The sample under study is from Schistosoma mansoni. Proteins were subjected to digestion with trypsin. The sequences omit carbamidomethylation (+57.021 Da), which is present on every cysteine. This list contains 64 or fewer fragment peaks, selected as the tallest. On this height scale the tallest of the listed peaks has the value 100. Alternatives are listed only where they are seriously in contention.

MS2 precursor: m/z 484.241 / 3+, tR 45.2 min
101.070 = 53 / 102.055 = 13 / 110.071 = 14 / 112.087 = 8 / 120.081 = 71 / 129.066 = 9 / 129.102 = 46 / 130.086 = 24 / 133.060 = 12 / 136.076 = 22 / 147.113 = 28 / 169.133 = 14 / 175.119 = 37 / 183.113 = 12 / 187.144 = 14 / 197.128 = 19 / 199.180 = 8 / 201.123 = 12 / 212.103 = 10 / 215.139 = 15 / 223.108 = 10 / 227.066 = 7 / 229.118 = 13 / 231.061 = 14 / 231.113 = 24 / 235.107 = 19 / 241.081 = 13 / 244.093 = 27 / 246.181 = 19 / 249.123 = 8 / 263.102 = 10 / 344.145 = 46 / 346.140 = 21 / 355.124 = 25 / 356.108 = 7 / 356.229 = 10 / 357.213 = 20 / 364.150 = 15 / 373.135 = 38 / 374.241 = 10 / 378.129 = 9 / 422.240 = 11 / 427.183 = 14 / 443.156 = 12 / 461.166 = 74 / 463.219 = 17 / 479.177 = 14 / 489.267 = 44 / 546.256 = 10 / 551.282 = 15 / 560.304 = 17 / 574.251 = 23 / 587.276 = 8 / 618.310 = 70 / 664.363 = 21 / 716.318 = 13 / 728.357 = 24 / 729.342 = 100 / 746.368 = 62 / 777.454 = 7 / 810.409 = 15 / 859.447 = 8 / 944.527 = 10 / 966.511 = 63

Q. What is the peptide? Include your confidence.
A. IDDFTIQEDQVK, near certain

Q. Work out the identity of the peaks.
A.
y(1): 147.11
y(2): 246.18
y(3): 374.24
y(4): 489.27
y(5): 618.31
y(6): 746.37
y(7): 859.45
b(2): 229.12
b(3): 344.15
y(1)-H2O: 129.10
y(1)-NH3: 130.09
y(3)-H2O: 356.23
y(3)-NH3: 357.21
y(6)-H2O: 728.36
y(6)-NH3: 729.34
b(5)-H2O: 574.25
a(2): 201.12
int. DFT-H2O: 346.14
int. QED-H2O: 355.12
int. DFT: 364.15
int. QED: 373.14
int. DDF: 378.13
int. DDFT: 479.18
immonium Q: 101.07
immonium E: 102.06
immonium F: 120.08